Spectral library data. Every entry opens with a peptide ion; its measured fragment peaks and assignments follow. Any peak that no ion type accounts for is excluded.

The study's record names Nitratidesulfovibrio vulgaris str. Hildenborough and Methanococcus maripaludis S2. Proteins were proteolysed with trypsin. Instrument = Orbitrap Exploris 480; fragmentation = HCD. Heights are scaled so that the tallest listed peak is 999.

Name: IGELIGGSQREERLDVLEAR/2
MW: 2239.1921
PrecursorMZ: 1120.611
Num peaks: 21
175.119 36 y1
246.157 115 y2
300.159 12 b3
488.286 12 y4
587.353 151 y5
685.360 13 y6-NH3
693.386 11 y11^2
702.387 18 y6
827.443 20 b15^2
962.042 11 y17-H2O^2
971.023 29 y17^2
971.548 80 y8
998.036 25 b18^2
1011.564 19 b10
1033.563 34 b19^2
1111.618 404 precursor-H2O^2
1112.110 999 precursor-NH3^2
1140.619 24 b11
1269.650 29 b12
1636.820 11 b15-NH3
1653.895 40 b15
Chance of being right: 0.99

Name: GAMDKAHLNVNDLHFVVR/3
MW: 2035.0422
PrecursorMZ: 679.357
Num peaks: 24
101.071 229 a2
104.053 422 imm. M
110.072 421 imm. H
175.120 285 y1
329.195 603 y5^2
373.256 265 y3
385.737 318 y6^2
469.730 531 b9^2
520.326 948 y4
633.802 391 b12^2
657.387 999 y5
673.681 439 precursor-NH3^3
711.321 379 b7
731.903 510 y12^2
758.880 259 b14^2
767.421 320 y13^2
770.461 383 y6
824.414 222 b8
885.511 273 y7
888.985 252 y15^2
954.498 226 y16^2
999.542 591 y8
1098.608 314 y9
1212.652 403 y10
Chance of being right: 0.99

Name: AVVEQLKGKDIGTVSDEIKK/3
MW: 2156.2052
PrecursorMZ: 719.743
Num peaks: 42
129.102 780 y1-H2O
130.087 118 y1-NH3
143.118 899 a2
147.113 267 y1
171.113 772 b2
201.124 126 int. TV
229.119 165 int. VE
242.187 83 a3
270.182 242 b3
275.208 214 y2
357.178 185 int. VEQ
388.293 116 y3
399.226 126 b4
517.335 146 y4
527.284 105 b5
534.807 293 b10^2
591.351 94 b11^2
630.019 83 y17^3
632.367 84 y5
640.371 116 b6
663.043 520 y18^3
695.381 171 y13^2
696.064 109 y19^3
713.741 348 precursor-H2O^3
759.433 292 y14^2
815.975 231 y15^2
818.465 299 y7
820.948 92 b16^2
871.004 97 y16-H2O^2
871.490 283 y16-NH3^2
880.003 264 y16^2
885.470 146 b17^2
919.509 240 y8
935.524 218 y17-H2O^2
944.525 649 y17^2
976.533 738 y9
985.055 156 y18-H2O^2
994.060 999 y18^2
1068.605 164 b10
1089.617 141 y10
1204.649 160 y11
1389.762 113 y13
Chance of being right: 0.99